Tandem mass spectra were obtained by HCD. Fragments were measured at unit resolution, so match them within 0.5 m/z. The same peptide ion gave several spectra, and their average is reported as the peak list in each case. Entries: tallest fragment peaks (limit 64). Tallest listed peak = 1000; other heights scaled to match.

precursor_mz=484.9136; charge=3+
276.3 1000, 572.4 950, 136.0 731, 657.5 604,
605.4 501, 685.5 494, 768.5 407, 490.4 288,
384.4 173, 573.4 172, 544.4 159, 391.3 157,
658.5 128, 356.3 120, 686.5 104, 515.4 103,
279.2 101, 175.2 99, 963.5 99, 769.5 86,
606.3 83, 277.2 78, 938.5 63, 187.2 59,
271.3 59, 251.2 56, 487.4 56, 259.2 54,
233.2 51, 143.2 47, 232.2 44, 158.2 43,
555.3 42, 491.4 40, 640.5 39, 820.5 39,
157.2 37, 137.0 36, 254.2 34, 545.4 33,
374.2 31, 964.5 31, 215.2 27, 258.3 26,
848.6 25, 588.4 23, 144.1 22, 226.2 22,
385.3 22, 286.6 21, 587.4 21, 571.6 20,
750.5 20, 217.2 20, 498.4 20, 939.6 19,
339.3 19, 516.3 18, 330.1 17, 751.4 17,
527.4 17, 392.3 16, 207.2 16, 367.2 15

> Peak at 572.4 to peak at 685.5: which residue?
With a residue mass of 113.1, leucine or isoleucine (L/I) matches the gap of 113.1.

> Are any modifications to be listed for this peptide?
No modification to report.

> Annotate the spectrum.
175.2 (y1) | 276.3 (y2) | 391.3 (y3) | 490.4 (y4) | 605.4 (y5) | 768.5 (y6) | 938.5 (y8) | 271.3 (b2) | 384.4 (b3) | 515.4 (b4) | 572.4 (b5) | 685.5 (b6) | 848.6 (b7) | 963.5 (b8) | 157.2 (y1-H2O) | 158.2 (y1-NH3) | 259.2 (y2-NH3) | 374.2 (y3-NH3) | 587.4 (y5-H2O) | 588.4 (y5-NH3) | 750.5 (y6-H2O) | 254.2 (b2-NH3) | 555.3 (b5-NH3) | 356.3 (a3) | 487.4 (a4) | 544.4 (a5) | 136.0 (Imm-Y) | 385.3 (b3 M+1) | 392.3 (y3 M+1) | 491.4 (y4 M+1) | 516.3 (b4 M+1) | 573.4 (b5 M+1) | 606.3 (y5 M+1) | 686.5 (b6 M+1) | 769.5 (y6 M+1) | 939.6 (y8 M+1) | 964.5 (b8 M+1)

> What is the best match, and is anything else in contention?
RNIMGIYDVDTR
Confidence in the match: 99%

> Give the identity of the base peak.
Identity of m/z 276.3: y2 - the last 2 residues (TR), charge 1+.